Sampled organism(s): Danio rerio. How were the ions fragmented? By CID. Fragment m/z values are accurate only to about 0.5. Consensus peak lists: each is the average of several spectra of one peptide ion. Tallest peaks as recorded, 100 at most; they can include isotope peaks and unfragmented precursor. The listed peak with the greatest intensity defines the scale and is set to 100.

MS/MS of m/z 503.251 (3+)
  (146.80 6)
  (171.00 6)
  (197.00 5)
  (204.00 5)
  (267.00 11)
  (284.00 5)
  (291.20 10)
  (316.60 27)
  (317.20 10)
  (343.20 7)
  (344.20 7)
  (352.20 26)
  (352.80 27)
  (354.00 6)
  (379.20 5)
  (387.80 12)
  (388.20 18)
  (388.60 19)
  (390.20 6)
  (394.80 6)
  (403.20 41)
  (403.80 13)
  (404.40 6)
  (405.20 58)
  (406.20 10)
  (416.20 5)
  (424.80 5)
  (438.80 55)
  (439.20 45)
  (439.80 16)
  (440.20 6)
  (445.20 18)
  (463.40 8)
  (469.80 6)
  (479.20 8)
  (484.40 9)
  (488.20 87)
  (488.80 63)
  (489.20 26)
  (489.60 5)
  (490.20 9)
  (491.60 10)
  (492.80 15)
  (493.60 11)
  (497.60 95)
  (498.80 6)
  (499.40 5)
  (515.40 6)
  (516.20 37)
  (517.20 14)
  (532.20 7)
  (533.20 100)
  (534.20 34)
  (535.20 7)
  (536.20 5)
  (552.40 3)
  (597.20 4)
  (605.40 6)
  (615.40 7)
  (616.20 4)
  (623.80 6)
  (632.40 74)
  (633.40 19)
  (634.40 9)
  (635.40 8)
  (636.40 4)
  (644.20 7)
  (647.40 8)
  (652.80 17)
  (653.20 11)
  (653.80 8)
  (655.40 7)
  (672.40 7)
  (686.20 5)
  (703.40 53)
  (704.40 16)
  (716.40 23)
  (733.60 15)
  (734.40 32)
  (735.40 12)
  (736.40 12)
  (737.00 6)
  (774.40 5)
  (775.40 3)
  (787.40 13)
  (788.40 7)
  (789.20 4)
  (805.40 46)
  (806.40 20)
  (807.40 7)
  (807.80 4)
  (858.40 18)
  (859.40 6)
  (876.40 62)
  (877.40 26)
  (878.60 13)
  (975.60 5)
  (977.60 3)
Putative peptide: TPYTGDVAAVQNSGK (99%)
Chemical formula: C64H102N18O24; Calculated monoisotopic mass: 1506.7314 Da; Cleavages seen: 8 of 14
Fragment matches: [(291.20, "y3"), (352.20, "y7^2"), (387.80, "y8^2"), (403.20, "b8^2"), (405.20, "y4"), (406.20, "y4 M+1"), (438.80, "b9^2"), (445.20, "b4-18"), (488.20, "b10^2"), (497.60, "parent-18^3"), (533.20, "y5"), (534.20, "y5 M+1"), (552.40, "b11^2"), (632.40, "y6"), (633.40, "y6 M+1"), (652.80, "b13^2"), (655.40, "y13^2"), (703.40, "y7"), (704.40, "y7 M+1"), (734.40, "b7"), (735.40, "b7 M+1"), (774.40, "y8"), (775.40, "y8 M+1"), (787.40, "b8-18"), (788.40, "b8-18 M+1"), (805.40, "b8"), (806.40, "b8 M+1"), (858.40, "b9-18"), (859.40, "b9-18 M+1"), (876.40, "b9"), (877.40, "b9 M+1"), (975.60, "b10")]